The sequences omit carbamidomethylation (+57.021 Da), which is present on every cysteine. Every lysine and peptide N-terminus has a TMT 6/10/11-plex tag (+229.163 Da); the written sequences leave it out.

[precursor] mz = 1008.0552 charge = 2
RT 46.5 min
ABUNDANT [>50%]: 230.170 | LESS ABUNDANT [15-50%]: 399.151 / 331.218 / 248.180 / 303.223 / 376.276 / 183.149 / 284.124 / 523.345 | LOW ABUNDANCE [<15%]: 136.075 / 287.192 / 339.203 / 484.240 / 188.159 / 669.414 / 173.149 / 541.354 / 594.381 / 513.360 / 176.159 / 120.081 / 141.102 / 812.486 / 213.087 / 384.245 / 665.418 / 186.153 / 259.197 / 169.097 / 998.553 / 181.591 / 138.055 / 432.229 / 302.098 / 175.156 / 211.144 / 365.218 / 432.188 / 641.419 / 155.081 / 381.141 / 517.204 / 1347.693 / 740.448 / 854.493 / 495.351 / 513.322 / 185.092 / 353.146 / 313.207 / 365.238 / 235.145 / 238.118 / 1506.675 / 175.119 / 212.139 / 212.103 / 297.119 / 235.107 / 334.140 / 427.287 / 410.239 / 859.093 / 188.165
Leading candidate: TPIQAGGYGEFAAFK
Certainty: almost certain, 99%
Chemical formula: C89[13C]8H145N19[15N]2O25
Backbone bonds with an ion: 11 of 14
Measured neutral mass: 2014.096 Da
Order not shown by the fragments: P2-I3, G9-E10
Matched peaks:
230.170: cleaved tag
331.218: b1
303.223: a1
376.276: y1
523.345: y2
136.075: Y immonium
339.203: PIQ internal
669.414: b4
541.354: b3
594.381: y3
513.360: a3
120.081: F immonium
812.486: y5
665.418: y4
998.553: y7
641.419: a4
740.448: b5
854.493: b7
334.140: GEF internal
410.239: PIQA internal

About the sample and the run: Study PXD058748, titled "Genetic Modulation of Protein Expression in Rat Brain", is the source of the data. Sample source (organism): Rattus norvegicus. Experimental condition: material: whole brain. Enzymatic digestion was performed using trypsin. Instrument and fragmentation method: Orbitrap Fusion, HCD.